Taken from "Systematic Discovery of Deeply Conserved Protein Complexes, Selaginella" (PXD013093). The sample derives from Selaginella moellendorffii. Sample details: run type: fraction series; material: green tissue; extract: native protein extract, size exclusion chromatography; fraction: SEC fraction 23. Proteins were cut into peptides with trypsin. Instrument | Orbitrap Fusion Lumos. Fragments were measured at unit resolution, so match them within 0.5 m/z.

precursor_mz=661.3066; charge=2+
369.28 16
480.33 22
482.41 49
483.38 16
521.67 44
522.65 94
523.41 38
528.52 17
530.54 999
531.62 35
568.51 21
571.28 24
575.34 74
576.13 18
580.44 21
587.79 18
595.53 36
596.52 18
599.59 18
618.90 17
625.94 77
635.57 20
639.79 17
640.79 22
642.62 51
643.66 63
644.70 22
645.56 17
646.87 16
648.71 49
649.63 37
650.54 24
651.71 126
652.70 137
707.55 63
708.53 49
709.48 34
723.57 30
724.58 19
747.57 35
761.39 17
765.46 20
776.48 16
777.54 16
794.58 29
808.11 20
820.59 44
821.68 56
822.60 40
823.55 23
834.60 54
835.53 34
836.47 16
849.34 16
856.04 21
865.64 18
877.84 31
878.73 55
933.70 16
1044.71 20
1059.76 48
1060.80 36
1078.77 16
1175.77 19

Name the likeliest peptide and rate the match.
FDPQSGEWEVK [very likely]

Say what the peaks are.
y(9)(2+) (530.54), p-H2O(2+) (652.70), b(5) (575.34), y(7) (834.60), y(6) (747.57), y(7) M+1 (835.53)